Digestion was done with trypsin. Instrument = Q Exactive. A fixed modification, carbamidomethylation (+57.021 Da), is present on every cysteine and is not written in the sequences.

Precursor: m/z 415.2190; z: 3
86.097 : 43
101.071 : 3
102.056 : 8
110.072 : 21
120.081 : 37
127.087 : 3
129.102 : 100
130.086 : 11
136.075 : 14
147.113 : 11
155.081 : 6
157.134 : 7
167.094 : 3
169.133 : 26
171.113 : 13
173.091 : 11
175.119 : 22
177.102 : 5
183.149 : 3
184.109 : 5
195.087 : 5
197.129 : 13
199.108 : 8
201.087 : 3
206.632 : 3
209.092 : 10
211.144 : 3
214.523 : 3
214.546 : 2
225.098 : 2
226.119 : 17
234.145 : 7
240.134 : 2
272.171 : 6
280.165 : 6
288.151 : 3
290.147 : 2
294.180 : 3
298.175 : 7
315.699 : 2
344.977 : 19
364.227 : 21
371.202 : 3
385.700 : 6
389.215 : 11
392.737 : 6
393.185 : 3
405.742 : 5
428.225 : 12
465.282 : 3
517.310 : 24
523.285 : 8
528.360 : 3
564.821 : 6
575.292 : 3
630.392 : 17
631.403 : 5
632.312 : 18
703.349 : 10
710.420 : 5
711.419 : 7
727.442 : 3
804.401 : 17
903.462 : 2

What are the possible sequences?
DKPVTAGFGHSK
Certainty: confident

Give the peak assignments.
imm. H (110.072) | imm. F (120.081) | y1-H2O (129.102) | y1-NH3 (130.086) | y1 (147.113) | y3-H2O²⁺ (177.102) | b2-H2O (226.119) | y2 (234.145) | internal-PVT-H2O (280.165) | y5²⁺ (288.151) | internal-PVT (298.175) | y3 (371.202) | y4 (428.225) | b5-H2O (523.285) | y5 (575.292) | y6 (632.312) | y7 (703.349) | y8 (804.401) | y9 (903.462)
Probable second peptide in the scan: TPLKVDR [z=2] - y1 (175.119) | b2 (199.108) | y2 (290.147) | y3 (389.215) | y4 (517.310) | y5 (630.392) | y6 (727.442)